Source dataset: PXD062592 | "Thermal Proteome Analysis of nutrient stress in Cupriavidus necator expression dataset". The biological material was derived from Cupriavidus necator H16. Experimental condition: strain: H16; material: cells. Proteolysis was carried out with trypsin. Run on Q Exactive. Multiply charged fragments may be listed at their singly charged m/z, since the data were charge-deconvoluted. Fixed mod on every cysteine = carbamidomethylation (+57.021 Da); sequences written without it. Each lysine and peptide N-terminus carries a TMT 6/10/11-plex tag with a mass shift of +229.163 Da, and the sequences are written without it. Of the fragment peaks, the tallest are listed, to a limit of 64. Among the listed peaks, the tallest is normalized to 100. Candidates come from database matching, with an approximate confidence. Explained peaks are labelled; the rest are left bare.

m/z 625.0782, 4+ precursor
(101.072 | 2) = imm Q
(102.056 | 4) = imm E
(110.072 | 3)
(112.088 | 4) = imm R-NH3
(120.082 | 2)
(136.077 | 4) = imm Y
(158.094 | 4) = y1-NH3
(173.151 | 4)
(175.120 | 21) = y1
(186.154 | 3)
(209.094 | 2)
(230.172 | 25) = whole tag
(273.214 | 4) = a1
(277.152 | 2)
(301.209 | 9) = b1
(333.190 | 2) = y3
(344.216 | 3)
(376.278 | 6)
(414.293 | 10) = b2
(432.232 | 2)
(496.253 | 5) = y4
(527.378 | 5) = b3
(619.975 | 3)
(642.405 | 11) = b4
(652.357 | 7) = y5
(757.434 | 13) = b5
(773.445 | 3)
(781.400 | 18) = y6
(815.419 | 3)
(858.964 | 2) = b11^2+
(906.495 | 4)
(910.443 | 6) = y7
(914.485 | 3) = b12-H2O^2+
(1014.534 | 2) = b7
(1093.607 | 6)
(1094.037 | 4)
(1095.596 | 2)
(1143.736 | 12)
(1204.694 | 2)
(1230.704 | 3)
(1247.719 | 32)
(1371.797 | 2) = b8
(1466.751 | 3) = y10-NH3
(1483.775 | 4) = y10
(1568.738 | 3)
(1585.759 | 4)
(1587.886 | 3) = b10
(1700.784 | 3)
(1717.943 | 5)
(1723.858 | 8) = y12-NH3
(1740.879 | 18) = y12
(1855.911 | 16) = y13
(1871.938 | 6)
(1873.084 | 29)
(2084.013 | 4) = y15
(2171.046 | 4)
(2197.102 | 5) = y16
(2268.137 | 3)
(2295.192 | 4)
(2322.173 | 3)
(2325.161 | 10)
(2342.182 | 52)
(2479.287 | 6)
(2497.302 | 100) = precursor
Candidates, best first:
1) AIIDDQEKSEEERYSAR | 99%
Modifications: only the fixed ones; Monoisotopic mass: 2496.2862 Da; Mass error: -1.0 ppm; Matched intensity: 58%; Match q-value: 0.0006; Protein match: Small ribosomal subunit protein uS14 (rpsN, Q0K632); Position in protein: 29-45